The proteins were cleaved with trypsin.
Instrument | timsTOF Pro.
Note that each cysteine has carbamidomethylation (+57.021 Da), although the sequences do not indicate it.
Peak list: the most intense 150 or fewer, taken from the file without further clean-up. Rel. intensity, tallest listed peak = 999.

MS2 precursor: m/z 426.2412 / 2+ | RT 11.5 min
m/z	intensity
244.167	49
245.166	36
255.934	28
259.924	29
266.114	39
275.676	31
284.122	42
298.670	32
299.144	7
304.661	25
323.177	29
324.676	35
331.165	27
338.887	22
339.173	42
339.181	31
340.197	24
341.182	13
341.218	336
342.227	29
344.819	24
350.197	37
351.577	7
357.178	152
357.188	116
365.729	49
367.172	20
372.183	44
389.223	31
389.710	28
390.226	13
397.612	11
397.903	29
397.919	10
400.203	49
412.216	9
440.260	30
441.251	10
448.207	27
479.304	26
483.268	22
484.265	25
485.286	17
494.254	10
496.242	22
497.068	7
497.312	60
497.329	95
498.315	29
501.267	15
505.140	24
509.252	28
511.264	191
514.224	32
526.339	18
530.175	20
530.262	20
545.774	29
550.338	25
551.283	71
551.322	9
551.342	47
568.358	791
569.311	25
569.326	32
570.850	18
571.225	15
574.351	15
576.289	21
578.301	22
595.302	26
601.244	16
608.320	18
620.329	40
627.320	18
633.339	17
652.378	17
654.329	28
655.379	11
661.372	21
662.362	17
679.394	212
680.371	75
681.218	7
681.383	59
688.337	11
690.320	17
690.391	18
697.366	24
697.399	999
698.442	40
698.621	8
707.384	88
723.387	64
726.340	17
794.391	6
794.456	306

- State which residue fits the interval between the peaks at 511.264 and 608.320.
  The spacing of 97.056 matches proline (P), whose residue mass is 97.053.

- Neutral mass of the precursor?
  Mass (neutral) 850.468 Da, computed as (m/z − 1.00728) × 2.

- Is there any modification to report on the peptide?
  No modifications to list.

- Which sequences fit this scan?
  GPEARPPK
Confidence in the match: firm, 99%

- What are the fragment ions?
  244.17 y2, 266.11 b3-H2O, 284.12 b3, 304.66 b6^2+, 340.20 y6-H2O^2+, 341.22 y3, 357.19 int EAR, 389.22 y7-NH3^2+, 483.27 a5, 497.31 y4, 498.32 y4 isotope, 511.26 b5, 551.32 y5-NH3, 568.36 y5, 608.32 b6, 679.39 y6-H2O, 680.37 y6-NH3, 688.34 b7-NH3, 697.40 y6, 794.46 y7

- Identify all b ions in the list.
  b3, b5 and b6.